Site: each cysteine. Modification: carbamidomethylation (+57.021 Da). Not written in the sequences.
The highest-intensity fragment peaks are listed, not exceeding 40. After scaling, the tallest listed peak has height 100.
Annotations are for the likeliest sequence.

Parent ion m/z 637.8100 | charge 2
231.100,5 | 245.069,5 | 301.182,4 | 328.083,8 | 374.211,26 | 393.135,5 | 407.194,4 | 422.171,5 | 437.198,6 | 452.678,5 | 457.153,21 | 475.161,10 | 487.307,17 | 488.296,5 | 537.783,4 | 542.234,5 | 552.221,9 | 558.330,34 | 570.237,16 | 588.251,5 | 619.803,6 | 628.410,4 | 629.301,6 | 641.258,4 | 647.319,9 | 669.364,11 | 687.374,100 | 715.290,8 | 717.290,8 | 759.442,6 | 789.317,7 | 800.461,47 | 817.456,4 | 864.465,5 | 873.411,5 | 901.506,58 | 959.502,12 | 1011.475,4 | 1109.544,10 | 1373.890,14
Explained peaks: y3 +QAR (374.211); y4 +L (487.307); y5 +A (558.330); y6 +E (687.374); y7 +L (800.461); y8 +T (901.506); b4 (475.161); b5 +L (588.251); b6 +E (717.290); y6-H2O (669.364); b4-H2O (457.153); b5-H2O (570.237); b9-H2O (1011.475); parent-NH3^2+ (629.301)
Best match: (ac)-SDETLEALQAR (99%)
Elemental formula: C52H87N15O22; Precursor error: -7.5 ppm; Bonds covered: 6 of 10; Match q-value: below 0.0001; From protein: OTU domain-containing protein (PDIGIT_LOCUS15788, A0A9W4UT45); Protein positions: 2-12; Neutral mass: 1273.605 Da; Order not fixed by the main ion series: S1-E3, Q9-R11

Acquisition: This sample is of Periconia digitata origin. Recorded for this sample: strain: Y3 (CNCM I-4278); material: mycelium. The protease used was trypsin. MS used: timsTOF Pro.